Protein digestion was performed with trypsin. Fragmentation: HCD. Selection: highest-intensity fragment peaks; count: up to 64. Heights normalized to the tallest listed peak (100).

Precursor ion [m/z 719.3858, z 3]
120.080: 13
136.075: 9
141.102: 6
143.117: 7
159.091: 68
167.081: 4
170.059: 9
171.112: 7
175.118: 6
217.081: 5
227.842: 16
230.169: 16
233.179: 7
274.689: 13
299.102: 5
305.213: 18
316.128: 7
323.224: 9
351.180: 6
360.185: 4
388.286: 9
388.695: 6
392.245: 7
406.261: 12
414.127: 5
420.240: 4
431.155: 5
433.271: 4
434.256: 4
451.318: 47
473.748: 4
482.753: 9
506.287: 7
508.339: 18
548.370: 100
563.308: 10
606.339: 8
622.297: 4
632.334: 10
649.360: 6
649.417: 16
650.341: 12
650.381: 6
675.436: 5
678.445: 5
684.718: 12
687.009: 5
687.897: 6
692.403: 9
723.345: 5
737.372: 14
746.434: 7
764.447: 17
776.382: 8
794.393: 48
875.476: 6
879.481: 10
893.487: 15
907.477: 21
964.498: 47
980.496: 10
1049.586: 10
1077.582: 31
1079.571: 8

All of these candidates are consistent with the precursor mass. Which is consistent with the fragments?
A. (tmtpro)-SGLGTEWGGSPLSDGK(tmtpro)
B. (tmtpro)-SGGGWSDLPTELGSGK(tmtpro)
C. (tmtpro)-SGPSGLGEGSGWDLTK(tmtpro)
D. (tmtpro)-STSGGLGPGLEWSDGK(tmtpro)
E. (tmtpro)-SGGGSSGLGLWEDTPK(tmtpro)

E

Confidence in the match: near certain, 99%
Annotated peaks: [(451.318, "y1"), (548.370, "y2"), (274.689, "y2(2+)"), (649.417, "y3"), (764.447, "y4"), (893.487, "y5"), (1079.571, "y6"), (392.245, "b1"), (506.287, "b3"), (563.308, "b4"), (650.341, "b5"), (737.372, "b6"), (794.393, "b7"), (907.477, "b8"), (964.498, "b9"), (1077.582, "b10"), (746.434, "y4-18"), (875.476, "y5-18"), (632.334, "b5-18"), (776.382, "b7-18"), (879.481, "a8"), (1049.586, "a10"), (143.117, "internal-GL-28"), (171.112, "internal-GL"), (217.081, "internal-DT"), (316.128, "internal-WE"), (431.155, "internal-WED"), (159.091, "Imm-W"), (305.213, "tag ion")]